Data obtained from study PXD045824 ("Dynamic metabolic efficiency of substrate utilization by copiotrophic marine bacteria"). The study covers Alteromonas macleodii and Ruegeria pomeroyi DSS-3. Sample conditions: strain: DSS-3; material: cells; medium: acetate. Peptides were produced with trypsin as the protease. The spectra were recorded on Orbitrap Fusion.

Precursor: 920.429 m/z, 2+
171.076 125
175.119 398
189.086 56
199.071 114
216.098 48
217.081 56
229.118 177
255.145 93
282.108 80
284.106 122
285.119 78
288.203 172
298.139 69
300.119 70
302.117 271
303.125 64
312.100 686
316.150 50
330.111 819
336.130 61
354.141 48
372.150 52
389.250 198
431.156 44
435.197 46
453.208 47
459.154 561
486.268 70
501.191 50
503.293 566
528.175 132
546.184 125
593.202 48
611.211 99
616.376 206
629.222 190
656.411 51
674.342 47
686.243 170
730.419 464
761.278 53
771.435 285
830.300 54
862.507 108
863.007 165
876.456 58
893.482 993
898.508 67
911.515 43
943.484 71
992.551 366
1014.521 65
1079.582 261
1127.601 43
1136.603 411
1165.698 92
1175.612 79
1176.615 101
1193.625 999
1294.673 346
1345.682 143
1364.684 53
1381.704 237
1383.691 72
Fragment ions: 171.076 = int. ST-H2O | 175.119 = y1 | 189.086 = int. ST | 199.071 = int. ES-H2O | 216.098 = int. NT | 217.081 = int. ES | 229.118 = int. VE | 288.203 = y2 | 298.139 = int. SVE-H2O | 302.117 = a3 | 312.100 = b3-H2O | 316.150 = int. SVE | 330.111 = b3 | 389.250 = y3 | 431.156 = a4 | 459.154 = b4 | 486.268 = y4-NH3 | 503.293 = y4 | 528.175 = b5-H2O | 546.184 = b5 | 616.376 = y5 | 629.222 = b6-H2O | 686.243 = b7-H2O | 730.419 = y6 | 761.278 = b8 | 830.300 = b9-H2O | 876.456 = y7-NH3 | 893.482 = y7 | 992.551 = y8 | 1079.582 = y9 | 1136.603 = y10 | 1175.612 = y11-H2O | 1176.615 = y11-H2O 13C | 1193.625 = y11 | 1294.673 = y12 | 1364.684 = y13-NH3 | 1381.704 = y13
Rank 1: C(pyrocam)SVESTGGSVYNINTIR
Match probability: 70%
Precursor neutral mass: 1838.843 Da